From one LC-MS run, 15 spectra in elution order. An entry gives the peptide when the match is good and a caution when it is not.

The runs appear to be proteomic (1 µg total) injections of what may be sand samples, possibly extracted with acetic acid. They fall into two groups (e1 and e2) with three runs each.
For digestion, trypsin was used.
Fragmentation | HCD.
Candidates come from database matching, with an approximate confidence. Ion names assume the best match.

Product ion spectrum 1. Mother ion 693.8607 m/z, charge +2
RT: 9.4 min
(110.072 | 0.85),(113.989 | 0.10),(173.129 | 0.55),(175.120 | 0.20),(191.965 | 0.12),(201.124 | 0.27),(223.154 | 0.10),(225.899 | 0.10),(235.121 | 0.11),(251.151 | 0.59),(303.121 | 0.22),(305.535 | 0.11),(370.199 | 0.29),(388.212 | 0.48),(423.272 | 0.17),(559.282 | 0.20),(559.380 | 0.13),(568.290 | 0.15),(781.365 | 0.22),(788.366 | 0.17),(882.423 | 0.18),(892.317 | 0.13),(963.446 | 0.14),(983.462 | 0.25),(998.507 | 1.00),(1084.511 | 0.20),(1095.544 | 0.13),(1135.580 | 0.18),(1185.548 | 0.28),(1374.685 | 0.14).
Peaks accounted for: y1 +R at 175.120, y6 at 788.366, y8 +PL at 998.507, y9 +H at 1135.580, y9^2+ at 568.290, b2 +LH at 251.151, b3 +H at 388.212, y9-H2O^2+ at 559.282, b3-H2O at 370.199, a2 at 223.154, internal HP at 235.121, immonium H at 110.072
Top hit: LHHPLYSHPER via the M+1 peak
Assignment confidence: medium

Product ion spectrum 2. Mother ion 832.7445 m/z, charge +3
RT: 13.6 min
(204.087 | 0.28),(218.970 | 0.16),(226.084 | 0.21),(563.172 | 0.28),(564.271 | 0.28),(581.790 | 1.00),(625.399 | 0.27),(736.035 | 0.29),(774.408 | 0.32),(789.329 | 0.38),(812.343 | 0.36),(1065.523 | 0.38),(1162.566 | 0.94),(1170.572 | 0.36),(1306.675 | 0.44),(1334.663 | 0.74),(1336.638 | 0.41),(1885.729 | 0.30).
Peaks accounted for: y10 at 1065.523, y11 +P at 1162.566, y11^2+ at 581.790, b8 at 774.408, b14 at 1334.663
Top hit: ASSSTALRPSTSSTPSQQQSTSTAK
Assignment confidence: very low

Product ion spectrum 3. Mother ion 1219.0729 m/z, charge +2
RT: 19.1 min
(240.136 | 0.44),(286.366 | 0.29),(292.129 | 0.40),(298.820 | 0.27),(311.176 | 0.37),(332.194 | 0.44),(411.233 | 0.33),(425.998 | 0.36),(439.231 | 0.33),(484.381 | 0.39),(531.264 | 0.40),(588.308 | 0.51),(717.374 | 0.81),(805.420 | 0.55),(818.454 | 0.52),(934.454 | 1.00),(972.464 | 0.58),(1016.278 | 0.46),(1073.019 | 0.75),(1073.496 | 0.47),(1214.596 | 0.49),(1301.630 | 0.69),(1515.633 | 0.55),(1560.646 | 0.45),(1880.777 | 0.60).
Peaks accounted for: y3 +GQK at 332.194, y5 +QQ at 588.308, y10 at 1214.596, y11 +S at 1301.630, y19^2+ at 1073.019, b3 +YGA at 292.129, b6 +PAA at 531.264, b10 at 972.464, internal APA at 240.136, internal APAA at 311.176, internal PAAAQ at 439.231
Top hit: YGAPAAAQQNYSQNQQQQQGQK via the M+1 peak
Assignment confidence: fairly high

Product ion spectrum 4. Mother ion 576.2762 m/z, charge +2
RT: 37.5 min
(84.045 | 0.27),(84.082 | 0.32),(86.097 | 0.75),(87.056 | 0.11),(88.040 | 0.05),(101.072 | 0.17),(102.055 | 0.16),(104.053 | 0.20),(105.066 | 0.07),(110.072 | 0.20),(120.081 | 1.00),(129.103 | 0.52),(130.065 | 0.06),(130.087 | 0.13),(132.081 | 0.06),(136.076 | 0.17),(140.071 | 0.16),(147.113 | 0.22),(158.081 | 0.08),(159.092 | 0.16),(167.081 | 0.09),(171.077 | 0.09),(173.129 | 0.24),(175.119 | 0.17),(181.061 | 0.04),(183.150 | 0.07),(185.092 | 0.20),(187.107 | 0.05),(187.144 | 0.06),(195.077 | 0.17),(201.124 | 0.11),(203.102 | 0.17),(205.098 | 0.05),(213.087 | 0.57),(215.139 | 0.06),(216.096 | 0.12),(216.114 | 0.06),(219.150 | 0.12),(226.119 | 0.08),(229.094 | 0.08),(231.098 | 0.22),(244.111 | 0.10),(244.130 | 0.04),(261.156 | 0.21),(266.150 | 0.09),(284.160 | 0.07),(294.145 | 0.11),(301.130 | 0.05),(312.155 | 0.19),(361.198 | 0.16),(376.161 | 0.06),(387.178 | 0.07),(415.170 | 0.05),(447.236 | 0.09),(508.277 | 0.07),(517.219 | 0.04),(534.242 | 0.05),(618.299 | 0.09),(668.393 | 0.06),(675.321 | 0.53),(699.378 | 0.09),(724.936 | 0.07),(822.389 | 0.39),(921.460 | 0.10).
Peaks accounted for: y1 +K at 147.113, y2 +N at 261.156, y3 +W at 447.236, y5 +GN at 618.299, y6 +G at 675.321, y7 +F at 822.389, y8 +V at 921.460, b2 +ET at 231.098, y1-H2O at 129.103, y1-NH3 at 130.087, y2-NH3 at 244.130, b2-H2O at 213.087, b3-H2O at 312.155, a1 at 102.055, a2 at 203.102, internal TV-CO at 173.129, internal TV at 201.124, internal FG at 205.098, internal GGN at 229.094, internal NW at 301.130, internal FGGN at 376.161, internal NWN at 415.170, immonium E-H2O at 84.045, immonium K-NH3 at 84.082, immonium N at 87.056, immonium F at 120.081, immonium W at 159.092
Top hit: ETVFGGNWNK
Assignment confidence: high

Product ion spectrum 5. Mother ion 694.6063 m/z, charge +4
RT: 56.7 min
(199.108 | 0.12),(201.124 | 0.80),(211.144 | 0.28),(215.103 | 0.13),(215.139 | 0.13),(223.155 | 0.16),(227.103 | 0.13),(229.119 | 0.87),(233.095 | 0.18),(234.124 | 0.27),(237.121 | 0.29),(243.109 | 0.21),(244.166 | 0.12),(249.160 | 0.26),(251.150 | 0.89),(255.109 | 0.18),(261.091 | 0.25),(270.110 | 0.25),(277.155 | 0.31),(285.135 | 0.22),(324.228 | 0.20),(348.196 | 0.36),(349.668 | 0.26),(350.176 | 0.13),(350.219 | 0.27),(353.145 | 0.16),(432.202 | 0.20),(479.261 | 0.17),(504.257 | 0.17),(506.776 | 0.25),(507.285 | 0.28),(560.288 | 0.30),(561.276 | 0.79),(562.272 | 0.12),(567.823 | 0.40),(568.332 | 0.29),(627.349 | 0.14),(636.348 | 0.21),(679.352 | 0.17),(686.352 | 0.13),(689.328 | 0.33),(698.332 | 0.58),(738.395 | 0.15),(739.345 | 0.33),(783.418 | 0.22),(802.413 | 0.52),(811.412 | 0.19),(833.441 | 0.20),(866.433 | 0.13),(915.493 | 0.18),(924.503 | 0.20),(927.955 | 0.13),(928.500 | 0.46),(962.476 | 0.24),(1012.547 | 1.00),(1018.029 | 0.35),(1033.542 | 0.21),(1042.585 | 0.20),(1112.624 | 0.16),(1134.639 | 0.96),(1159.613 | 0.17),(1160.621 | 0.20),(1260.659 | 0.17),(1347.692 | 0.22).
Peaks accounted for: y5 at 504.257, y6 +G at 561.276, y7 +H at 698.332, y7^2+ at 349.668, y8 +I at 811.412, y9 +L at 924.503, y11 +PI at 1134.639, y11^2+ at 567.823, y12^2+ +H at 636.348, y14^2+ +FF at 783.418, y19^2+ at 1018.029, b2 +IH at 251.150, b3 +V at 350.219, b4 +E at 479.261, b6 +ME at 739.345, y12-H2O^2+ at 627.349, a2 at 223.155, internal GAN at 243.109, internal PGD at 270.110, internal PIL at 324.228, internal FFH at 432.202
Top hit: IHVEMEPGDTVFFHPILIHGSGANR via the M+2 peak
Assignment confidence: high

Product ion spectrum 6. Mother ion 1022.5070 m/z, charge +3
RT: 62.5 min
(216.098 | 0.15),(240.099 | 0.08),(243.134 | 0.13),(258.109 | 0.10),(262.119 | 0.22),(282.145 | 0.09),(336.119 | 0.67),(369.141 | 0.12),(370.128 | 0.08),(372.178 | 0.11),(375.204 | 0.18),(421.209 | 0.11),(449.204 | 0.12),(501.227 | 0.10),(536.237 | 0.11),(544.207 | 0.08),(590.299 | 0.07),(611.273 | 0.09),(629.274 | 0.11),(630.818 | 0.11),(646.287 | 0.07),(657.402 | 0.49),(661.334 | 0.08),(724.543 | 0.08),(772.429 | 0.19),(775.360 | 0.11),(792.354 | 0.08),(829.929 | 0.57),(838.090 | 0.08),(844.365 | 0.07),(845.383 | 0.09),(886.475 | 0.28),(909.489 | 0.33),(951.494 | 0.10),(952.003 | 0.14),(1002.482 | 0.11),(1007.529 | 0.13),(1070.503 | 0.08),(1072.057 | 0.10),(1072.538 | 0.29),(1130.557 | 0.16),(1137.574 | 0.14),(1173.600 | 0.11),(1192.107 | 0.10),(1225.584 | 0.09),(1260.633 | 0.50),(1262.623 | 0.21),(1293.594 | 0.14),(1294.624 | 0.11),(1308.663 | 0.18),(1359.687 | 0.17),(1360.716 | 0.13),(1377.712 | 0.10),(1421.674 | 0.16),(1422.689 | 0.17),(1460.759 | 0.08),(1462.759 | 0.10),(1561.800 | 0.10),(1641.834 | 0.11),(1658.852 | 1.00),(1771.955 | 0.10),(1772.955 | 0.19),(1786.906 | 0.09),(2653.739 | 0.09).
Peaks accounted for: y6 at 657.402, y7 +D at 772.429, y8 +H at 909.489, y9 +Y at 1072.538, y10 +T at 1173.600, y11 +S at 1260.633, y11^2+ at 630.818, y12 +V at 1359.687, y13 +T at 1460.759, y14 +T at 1561.800, y15 +P at 1658.852, y15^2+ at 829.929, y16 +L at 1771.955, y16^2+ at 886.475, y18^2+ +LE at 1007.529, y19^2+ +E at 1072.057, b3 +GDY at 336.119, b4 +L at 449.204, b5 +S at 536.237, b7 +QQ at 792.354, y15-NH3 at 1641.834, y21-NH3^2+ at 1192.107, b6-H2O at 646.287, a4 at 421.209, internal SQ at 216.098, internal QE-H2O at 240.099, internal EL at 243.134, internal QE at 258.109, internal EEL at 372.178, y16 isotope at 1772.955
Top hit: GDYLSQQEELELPTTVSTYHDGIQALR via the M+2 peak
Assignment confidence: high

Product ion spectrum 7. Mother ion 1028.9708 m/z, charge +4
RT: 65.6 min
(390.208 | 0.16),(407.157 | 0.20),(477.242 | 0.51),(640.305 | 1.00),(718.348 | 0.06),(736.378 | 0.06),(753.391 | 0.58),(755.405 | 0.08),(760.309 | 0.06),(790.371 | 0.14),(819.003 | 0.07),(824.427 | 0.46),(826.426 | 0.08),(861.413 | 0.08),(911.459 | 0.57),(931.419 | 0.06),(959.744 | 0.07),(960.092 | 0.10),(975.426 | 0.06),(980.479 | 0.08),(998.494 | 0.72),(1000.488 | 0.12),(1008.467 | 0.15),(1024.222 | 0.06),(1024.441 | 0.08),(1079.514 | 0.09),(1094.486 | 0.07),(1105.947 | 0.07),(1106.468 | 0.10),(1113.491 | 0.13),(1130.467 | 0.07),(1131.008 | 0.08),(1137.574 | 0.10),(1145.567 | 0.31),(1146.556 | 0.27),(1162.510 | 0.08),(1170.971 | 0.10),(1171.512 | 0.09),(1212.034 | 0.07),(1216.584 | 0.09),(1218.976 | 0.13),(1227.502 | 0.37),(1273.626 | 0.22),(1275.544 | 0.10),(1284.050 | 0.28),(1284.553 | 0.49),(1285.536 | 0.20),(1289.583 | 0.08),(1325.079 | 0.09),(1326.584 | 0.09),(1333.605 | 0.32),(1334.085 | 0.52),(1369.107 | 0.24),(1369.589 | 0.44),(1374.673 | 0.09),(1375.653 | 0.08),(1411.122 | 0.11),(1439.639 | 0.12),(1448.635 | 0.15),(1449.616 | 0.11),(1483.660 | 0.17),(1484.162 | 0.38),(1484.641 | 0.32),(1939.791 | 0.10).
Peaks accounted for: y3 +TNR at 390.208, y4 +S at 477.242, y5 +Y at 640.305, y6 +L at 753.391, y7 +A at 824.427, y8 +S at 911.459, y9 +S at 998.494, y10 +F at 1145.567, y11 +A at 1216.584, y12 +G at 1273.626, y13 +T at 1374.673, b3 +NEY at 407.157, b17 at 1939.791, b21^2+ at 1227.502, b22^2+ +I at 1284.050, b24^2+ +VA at 1369.107, b27^2+ +TGA at 1483.660, y9-H2O at 980.479, y25-H2O^2+ at 1375.653, b12-NH3 at 1326.584, b13-H2O at 1439.639, b21-NH3^2+ at 1218.976, b22-NH3^2+ at 1275.544, b23-NH3^2+ at 1325.079, b25-NH3^2+ at 1411.122, precursor-NH3^4+ at 1024.222, b22^2+ isotope at 1284.553, b27^2+ isotope at 1484.162
Top hit: NEYTSGSSYRPTNMYTSHFDDIVATGAFSSALYSTNR via the M+2 peak
Assignment confidence: fairly high

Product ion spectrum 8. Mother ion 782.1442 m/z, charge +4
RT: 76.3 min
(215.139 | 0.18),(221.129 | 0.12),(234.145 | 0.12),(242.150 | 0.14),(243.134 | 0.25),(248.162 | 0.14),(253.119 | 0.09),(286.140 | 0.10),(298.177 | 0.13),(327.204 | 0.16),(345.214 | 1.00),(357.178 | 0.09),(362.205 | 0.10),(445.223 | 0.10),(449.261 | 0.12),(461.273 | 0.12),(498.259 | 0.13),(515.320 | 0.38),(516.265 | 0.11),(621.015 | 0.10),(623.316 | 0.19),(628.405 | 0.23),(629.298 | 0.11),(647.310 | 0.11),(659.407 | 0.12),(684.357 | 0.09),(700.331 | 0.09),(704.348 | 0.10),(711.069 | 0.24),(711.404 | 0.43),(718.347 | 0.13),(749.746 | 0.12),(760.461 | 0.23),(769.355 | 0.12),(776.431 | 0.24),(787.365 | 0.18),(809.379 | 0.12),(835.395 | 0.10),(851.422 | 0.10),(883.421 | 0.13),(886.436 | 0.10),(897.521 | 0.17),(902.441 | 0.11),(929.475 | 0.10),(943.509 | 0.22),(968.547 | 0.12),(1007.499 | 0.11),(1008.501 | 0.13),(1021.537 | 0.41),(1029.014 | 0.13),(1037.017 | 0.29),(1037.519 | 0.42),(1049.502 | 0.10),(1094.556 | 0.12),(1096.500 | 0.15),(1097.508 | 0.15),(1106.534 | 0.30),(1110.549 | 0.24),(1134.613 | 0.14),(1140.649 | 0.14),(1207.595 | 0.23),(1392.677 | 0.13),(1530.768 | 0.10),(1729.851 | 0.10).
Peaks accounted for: y2 +TK at 248.162, y3 +P at 345.214, y5 +GL at 515.320, y6 +L at 628.405, y9 +DEA at 943.509, y13 at 1392.677, y16 +SLH at 1729.851, y17^2+ +Q at 929.475, y19^2+ +GT at 1008.501, y20^2+ +G at 1037.017, y21^2+ +F at 1110.549, b4 at 445.223, b5 +A at 516.265, b6 +M at 647.310, b7 +A at 718.347, y3-H2O at 327.204, b3-H2O at 298.177, b5-H2O at 498.259, b6-H2O at 629.298, b7-H2O at 700.331, b8-H2O at 787.365, b9-H2O at 886.436, internal ALG at 242.150, y20^2+ isotope at 1037.519
Top hit: TTIEAMASVFGGTQSLHTNSFDEALGLPTK via the M+2 peak
Assignment confidence: high

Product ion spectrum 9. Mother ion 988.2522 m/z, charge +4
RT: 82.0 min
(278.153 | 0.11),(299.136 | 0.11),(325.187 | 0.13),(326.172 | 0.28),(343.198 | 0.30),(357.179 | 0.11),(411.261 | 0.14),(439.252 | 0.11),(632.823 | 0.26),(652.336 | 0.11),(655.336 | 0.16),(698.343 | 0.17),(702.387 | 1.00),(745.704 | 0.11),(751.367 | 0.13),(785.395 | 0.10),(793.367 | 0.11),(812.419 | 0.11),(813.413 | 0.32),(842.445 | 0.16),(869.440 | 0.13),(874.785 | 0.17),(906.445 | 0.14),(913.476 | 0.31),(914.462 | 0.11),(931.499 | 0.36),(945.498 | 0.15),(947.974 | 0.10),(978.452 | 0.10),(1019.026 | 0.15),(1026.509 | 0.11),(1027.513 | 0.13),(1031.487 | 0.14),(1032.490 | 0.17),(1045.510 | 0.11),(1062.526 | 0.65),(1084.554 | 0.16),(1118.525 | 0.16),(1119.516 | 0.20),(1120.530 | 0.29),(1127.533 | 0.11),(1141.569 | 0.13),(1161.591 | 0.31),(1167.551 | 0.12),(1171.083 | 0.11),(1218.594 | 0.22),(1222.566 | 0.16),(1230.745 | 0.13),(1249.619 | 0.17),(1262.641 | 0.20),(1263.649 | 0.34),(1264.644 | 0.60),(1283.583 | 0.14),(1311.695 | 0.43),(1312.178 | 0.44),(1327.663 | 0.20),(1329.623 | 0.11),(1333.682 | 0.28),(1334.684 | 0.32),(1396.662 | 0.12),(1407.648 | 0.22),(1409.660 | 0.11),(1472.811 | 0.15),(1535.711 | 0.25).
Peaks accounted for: y2 +MK at 278.153, y6 at 702.387, y8 +TQ at 931.499, y9 +M at 1062.526, y10 +V at 1161.591, y11 +T at 1262.641, y12 +A at 1333.682, b3 +QTL at 343.198, y7-H2O at 812.419, y7-NH3 at 813.413, y8-H2O at 913.476, y8-NH3 at 914.462, y9-NH3 at 1045.510, b3-H2O at 325.187, b3-NH3 at 326.172, b4-NH3 at 439.252, b18-H2O^2+ at 947.974, b23-NH3^2+ at 1171.083, b25-H2O^2+ at 1249.619, b27-H2O^2+ at 1334.684, internal GVAE at 357.179, y11 isotope at 1263.649, y11 2nd isotope at 1264.644
Top hit: QTLISSGVAEDNLQTHFASSISAASVATVMTQPLDVMK via the M+2 peak
Assignment confidence: low
Lower-ranked matches: QTLISSGVAEDN[Deamidated]LQTHFASSISAASVATVMTQPLDVMK via the M+1 peak - very low

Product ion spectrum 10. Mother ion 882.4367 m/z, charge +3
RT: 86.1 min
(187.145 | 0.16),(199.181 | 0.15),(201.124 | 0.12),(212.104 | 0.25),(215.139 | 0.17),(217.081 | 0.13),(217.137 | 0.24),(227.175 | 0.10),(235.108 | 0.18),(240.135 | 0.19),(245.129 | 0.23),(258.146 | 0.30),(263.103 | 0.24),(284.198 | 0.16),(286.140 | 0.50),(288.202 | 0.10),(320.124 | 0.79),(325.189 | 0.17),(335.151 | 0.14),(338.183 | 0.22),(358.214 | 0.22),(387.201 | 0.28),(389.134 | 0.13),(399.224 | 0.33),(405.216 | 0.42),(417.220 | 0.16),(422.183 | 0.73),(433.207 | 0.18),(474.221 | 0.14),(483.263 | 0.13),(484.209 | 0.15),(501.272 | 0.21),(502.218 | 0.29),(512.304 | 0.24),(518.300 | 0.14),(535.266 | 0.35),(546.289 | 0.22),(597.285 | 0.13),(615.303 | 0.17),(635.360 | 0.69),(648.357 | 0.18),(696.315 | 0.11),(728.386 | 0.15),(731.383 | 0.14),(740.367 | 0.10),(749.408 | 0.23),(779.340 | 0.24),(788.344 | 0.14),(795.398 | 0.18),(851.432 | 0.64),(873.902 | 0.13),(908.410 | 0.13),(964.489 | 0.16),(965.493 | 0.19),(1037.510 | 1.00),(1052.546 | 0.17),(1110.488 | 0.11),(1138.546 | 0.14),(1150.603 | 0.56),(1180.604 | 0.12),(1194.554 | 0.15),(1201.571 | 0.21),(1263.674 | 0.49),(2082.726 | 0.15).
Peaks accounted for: y2 +IR at 288.202, y8^2+ at 501.272, y17^2+ at 1037.510, y20^2+ +DVN at 1201.571, y16-NH3^2+ at 964.489, a2 at 215.139
Top hit: LEDVNEAKREIDC[Carbamidomethyl]AAEHFTQIR via the M+1 peak
Assignment confidence: very low

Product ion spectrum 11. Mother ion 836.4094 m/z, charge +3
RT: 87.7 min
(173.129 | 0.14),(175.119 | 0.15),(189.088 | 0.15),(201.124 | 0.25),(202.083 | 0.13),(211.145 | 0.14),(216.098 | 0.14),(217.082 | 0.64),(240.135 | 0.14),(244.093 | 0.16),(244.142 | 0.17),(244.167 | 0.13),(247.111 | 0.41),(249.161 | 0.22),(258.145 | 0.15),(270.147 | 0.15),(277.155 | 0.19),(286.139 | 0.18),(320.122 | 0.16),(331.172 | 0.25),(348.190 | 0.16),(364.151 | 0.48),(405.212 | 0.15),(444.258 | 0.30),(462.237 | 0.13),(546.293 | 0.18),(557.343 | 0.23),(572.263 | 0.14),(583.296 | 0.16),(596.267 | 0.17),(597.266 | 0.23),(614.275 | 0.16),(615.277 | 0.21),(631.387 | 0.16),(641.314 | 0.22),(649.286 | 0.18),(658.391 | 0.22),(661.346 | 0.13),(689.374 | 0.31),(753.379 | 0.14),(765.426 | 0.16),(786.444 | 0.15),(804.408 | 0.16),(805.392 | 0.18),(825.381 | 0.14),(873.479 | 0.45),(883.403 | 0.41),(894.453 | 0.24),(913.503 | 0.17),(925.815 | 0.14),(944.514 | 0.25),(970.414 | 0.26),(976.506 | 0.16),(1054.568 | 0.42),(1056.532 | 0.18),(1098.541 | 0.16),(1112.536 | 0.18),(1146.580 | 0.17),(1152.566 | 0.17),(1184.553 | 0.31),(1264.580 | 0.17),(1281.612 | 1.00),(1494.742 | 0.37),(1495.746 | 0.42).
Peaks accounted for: y7 at 883.403, y10 +STL at 1184.553, y11 +P at 1281.612, y11^2+ at 641.314, b2 +SE at 217.082, b3 +F at 364.151, b10 at 1112.536, y11-NH3 at 1264.580, a2 at 189.088, internal PST at 286.139, internal FLS at 348.190, internal LFSN at 462.237
Top hit: SEFLSSLFSNLPSTLNAQEYMK via the M+1 peak
Assignment confidence: low
Lower-ranked matches: SEFLSSLFSN[Deamidated]LPSTLNAQEYMK - very low

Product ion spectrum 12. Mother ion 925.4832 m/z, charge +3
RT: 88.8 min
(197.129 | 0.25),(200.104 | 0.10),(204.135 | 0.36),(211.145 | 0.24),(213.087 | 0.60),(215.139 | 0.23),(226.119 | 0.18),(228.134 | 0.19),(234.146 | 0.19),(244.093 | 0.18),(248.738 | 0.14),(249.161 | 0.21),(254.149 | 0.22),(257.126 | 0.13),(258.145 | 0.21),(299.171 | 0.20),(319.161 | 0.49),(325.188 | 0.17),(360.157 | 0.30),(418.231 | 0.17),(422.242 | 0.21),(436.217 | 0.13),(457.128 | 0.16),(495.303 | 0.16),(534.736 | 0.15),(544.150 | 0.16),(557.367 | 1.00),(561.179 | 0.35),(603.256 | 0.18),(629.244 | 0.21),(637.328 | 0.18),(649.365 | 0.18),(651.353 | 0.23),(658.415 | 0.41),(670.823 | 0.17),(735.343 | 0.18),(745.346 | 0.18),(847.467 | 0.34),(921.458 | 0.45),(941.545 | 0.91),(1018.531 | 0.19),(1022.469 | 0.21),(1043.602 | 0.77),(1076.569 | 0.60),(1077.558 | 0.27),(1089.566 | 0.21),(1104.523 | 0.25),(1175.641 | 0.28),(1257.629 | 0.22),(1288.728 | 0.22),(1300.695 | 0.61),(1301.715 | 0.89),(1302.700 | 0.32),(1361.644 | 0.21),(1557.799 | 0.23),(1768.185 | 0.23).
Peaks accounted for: y2 +SK at 234.146, y5 +PIL at 557.367, y6 +T at 658.415, y8 +PW at 941.545, y11 +PDF at 1300.695, b9 at 1104.523, a2 at 249.161, internal GQA at 257.126, internal QGL at 299.171, internal PDF at 360.157
Top hit: IYDNNWQGLIGQAPDFPWTPILSK via the M+1 peak
Assignment confidence: medium
Lower-ranked matches: IYDNNWQGLIGQ[Deamidated]APDFPWTPILSK - very low

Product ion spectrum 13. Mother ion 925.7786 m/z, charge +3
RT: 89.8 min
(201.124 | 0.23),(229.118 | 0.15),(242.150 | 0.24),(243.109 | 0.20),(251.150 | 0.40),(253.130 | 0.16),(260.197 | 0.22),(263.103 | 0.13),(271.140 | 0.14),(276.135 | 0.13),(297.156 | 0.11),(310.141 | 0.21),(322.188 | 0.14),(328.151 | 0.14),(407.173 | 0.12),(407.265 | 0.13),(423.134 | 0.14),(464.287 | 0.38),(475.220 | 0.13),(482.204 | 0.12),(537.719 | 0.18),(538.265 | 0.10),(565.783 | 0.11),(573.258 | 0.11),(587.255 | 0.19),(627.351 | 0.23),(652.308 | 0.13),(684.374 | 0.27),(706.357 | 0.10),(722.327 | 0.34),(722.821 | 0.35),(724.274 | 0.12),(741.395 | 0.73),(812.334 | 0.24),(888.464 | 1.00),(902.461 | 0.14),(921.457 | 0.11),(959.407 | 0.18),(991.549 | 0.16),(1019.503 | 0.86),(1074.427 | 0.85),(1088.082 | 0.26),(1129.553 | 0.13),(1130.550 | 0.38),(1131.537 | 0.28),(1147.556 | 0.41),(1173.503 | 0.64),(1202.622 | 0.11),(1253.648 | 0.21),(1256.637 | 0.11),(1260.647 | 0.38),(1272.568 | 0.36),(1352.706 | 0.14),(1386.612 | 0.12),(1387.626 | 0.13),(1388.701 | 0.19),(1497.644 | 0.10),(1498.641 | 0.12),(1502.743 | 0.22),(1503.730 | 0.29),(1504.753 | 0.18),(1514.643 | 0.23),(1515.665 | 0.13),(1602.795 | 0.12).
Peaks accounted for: y2 +LK at 260.197, y3 +F at 407.265, y4 +G at 464.287, y5 +Y at 627.351, y6 +G at 684.374, y7 +G at 741.395, y8 +F at 888.464, y9 +M at 1019.503, y10 +Q at 1147.556, y11 +L at 1260.647, y13 +GA at 1388.701, y14 +N at 1502.743, b2 +LH at 251.150, b3 +A at 322.188, b5 +TD at 538.265, b6 +N at 652.308, b7 +C[Carbamidomethyl] at 812.334, b8 +F at 959.407, b9 +D at 1074.427, b9^2+ at 537.719, b10 +V at 1173.503, b10^2+ at 587.255, b11 +V at 1272.568, b12 +N at 1386.612, b13^2+ +G at 722.327, b14-NH3 at 1497.644, internal LQ at 242.150, internal NGA at 243.109, internal FD at 263.103, internal VNG at 271.140, internal QMF at 407.173, internal C[Carbamidomethyl]FD at 423.134, b12 isotope at 1387.626, b14-NH3 isotope at 1498.641
Top hit: LHATDNC[Carbamidomethyl]FDVVNGALQMFGGYGFLK via the M+1 peak
Assignment confidence: fairly high
Lower-ranked matches: LHATDNC[Carbamidomethyl]FDVVN[Deamidated]GALQMFGGYGFLK - very low

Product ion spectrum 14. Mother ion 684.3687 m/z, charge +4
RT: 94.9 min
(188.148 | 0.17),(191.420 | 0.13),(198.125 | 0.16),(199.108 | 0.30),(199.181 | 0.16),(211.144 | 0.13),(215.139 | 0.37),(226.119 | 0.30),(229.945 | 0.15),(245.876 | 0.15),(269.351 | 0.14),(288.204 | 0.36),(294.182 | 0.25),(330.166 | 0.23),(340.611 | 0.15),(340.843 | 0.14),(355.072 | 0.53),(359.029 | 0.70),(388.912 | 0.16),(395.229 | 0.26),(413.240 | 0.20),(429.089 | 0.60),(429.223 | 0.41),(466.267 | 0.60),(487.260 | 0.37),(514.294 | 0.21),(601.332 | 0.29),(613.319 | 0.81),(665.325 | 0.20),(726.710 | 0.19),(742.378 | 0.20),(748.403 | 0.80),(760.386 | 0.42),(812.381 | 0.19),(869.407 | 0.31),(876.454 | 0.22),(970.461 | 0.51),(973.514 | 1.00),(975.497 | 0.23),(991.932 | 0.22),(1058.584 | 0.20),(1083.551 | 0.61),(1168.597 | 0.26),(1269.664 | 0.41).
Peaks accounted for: y2 +IR at 288.204, y4 +PE at 514.294, y5 +S at 601.332, y6 +F at 748.403, y7 +Q at 876.454, y8 +P at 973.514, y8^2+ at 487.260, b2 +TI at 215.139, b3 +D at 330.166, b12 at 1269.664
Top hit: TIDVTAFAHLAELIYTPQFSPEIR via the M+2 peak
Assignment confidence: fairly high

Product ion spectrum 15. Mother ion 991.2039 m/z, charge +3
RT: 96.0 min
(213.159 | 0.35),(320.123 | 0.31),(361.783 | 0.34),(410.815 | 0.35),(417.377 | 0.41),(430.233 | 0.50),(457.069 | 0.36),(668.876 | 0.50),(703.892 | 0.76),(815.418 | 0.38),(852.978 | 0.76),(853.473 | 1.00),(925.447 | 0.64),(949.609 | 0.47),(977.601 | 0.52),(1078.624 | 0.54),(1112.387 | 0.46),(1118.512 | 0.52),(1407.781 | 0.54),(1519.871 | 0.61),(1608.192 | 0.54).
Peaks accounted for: b2 +LV at 213.159, b10 at 977.601, b11 +T at 1078.624, b14^2+ +QEA at 703.892, b15 +I at 1519.871, b17^2+ +NA at 852.978, b17^2+ isotope at 853.473
Top hit: LVVRPGNAGLTQEAINAYGTIESLEEIL via the M+1 peak
Assignment confidence: low